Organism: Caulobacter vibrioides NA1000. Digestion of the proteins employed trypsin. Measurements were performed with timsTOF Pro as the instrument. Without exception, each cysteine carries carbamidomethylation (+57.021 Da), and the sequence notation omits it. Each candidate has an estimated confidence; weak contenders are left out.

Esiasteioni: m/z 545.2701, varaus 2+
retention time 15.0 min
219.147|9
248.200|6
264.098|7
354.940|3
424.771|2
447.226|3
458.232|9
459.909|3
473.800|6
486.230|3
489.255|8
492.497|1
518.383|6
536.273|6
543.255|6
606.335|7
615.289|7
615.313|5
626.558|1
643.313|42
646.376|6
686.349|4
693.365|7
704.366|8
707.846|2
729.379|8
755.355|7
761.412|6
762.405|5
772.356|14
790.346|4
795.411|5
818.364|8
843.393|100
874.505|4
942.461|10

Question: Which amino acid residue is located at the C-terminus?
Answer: R, arginine.

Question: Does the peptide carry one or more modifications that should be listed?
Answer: The answer is no.

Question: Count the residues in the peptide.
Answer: Its length is 10 residues.

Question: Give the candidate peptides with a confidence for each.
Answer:
#1 FVAEGQGEPR (prob. 99%)

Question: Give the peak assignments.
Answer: {"a2": 219.147, "b4": 447.226, "y4": 458.232, "b5-H2O": 486.230, "y6": 643.313, "y7": 772.356, "b8": 818.364, "y8": 843.393, "y9": 942.461}

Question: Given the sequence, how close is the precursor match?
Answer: The computed m/z is 545.2698; the error is therefore +0.5 ppm.

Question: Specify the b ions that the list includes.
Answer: b4 and b8.

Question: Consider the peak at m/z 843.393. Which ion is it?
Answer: That's y8 at m/z 843.393, in other words the last 8 residues (AEGQGEPR), charge 1+.

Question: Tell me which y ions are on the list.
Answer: y4, y6, y7, y8 and y9.